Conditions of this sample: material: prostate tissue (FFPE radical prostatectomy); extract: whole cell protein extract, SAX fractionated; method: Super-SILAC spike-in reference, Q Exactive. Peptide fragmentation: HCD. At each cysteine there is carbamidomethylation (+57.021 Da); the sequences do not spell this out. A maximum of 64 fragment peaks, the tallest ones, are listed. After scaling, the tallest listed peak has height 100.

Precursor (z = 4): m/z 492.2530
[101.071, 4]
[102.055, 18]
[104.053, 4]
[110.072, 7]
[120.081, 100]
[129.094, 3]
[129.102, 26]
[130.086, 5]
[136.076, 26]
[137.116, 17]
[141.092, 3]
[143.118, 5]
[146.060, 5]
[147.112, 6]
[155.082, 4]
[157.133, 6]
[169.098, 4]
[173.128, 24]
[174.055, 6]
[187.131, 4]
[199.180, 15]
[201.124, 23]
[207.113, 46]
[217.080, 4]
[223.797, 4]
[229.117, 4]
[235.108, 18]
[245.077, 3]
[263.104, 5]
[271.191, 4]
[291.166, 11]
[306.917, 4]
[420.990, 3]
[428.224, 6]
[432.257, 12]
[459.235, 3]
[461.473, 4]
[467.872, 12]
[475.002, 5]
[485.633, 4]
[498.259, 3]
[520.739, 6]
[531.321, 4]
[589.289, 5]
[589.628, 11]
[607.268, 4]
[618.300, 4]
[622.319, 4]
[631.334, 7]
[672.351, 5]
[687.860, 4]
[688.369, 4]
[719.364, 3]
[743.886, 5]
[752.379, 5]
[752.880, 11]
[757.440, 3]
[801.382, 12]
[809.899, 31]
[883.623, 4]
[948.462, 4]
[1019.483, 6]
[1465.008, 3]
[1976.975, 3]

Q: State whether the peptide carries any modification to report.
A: No.

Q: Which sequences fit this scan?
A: LSFDEINKAFELMHSGK, very high

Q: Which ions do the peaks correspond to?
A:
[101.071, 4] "unknown"
[102.055, 18] "imm. E"
[104.053, 4] "imm. M"
[110.072, 7] "imm. H"
[120.081, 100] "imm. F"
[129.094, 3] "unknown"
[129.102, 26] "y1-H2O"
[130.086, 5] "y1-NH3"
[136.076, 26] "unknown"
[137.116, 17] "unknown"
[141.092, 3] "unknown"
[143.118, 5] "unknown"
[146.060, 5] "unknown"
[147.112, 6] "y1"
[155.082, 4] "unknown"
[157.133, 6] "unknown"
[169.098, 4] "unknown"
[173.128, 24] "a2"
[174.055, 6] "unknown"
[187.131, 4] "unknown"
[199.180, 15] "unknown"
[201.124, 23] "b2"
[207.113, 46] "internal-SF-CO"
[217.080, 4] "internal-DE-CO"
[223.797, 4] "unknown"
[229.117, 4] "unknown"
[235.108, 18] "internal-SF"
[245.077, 3] "internal-DE"
[263.104, 5] "internal-FD"
[271.191, 4] "unknown"
[291.166, 11] "y3"
[306.917, 4] "unknown"
[420.990, 3] "unknown"
[428.224, 6] "y4"
[432.257, 12] "unknown"
[459.235, 3] "unknown"
[461.473, 4] "unknown"
[467.872, 12] "unknown"
[475.002, 5] "unknown"
[485.633, 4] "unknown"
[498.259, 3] "unknown"
[520.739, 6] "unknown"
[531.321, 4] "unknown"
[589.289, 5] "y15^3+"
[589.628, 11] "unknown"
[607.268, 4] "unknown"
[618.300, 4] "y16^3+"
[622.319, 4] "y11-H2O^2+"
[631.334, 7] "y11^2+"
[672.351, 5] "y6"
[687.860, 4] "y12^2+"
[688.369, 4] "unknown"
[719.364, 3] "unknown"
[743.886, 5] "y13-NH3^2+"
[752.379, 5] "y13^2+"
[752.880, 11] "unknown"
[757.440, 3] "unknown"
[801.382, 12] "y7"
[809.899, 31] "y14^2+"
[883.623, 4] "unknown"
[948.462, 4] "y8"
[1019.483, 6] "y9"
[1465.008, 3] "unknown"
[1976.975, 3] "unknown"

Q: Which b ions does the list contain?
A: b2.

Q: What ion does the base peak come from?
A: m/z 120.081 = imm. F; the immonium ion of phenylalanine.